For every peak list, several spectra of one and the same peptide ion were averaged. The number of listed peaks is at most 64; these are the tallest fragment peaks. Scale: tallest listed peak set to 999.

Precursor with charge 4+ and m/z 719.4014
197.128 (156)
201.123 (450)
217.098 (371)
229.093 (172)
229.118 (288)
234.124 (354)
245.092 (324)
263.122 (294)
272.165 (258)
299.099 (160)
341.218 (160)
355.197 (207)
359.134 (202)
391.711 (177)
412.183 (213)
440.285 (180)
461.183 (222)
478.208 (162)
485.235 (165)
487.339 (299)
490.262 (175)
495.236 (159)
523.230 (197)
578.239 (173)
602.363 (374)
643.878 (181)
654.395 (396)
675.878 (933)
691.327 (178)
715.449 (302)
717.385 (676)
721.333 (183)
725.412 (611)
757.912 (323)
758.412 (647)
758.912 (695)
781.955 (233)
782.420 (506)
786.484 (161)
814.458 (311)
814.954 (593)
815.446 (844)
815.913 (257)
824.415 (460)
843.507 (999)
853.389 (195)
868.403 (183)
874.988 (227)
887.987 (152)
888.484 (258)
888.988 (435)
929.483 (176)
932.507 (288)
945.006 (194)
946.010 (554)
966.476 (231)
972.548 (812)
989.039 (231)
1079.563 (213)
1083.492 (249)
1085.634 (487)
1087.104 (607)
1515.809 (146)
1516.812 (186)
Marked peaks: 487.339 is y4; 523.230 is int. FNNF; 602.363 is y5; 715.449 is y6; 717.385 is y19^3; 757.912 is y14^2; 786.484 is y7; 814.458 is y15^2; 814.954 is y15^2 isotope; 815.446 is y15^2 2nd isotope; 843.507 is y8; 887.987 is y16^2; 888.484 is y16^2 isotope; 888.988 is y16^2 2nd isotope; 945.006 is y17^2; 972.548 is y9; 1085.634 is y10
Candidate: VAITIARFNNFINDSLLEGAIDALKR
Reliability: probable
PTMs: none
Theoretical neutral mass: 2873.5763 Da
Matched intensity: 35%
Protein's organism: Escherichia coli
Order taken from the database: V1-R7, F8-N9, N13-L16, A23-R26

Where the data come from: Species of origin: Escherichia coli. Fragmented by HCD.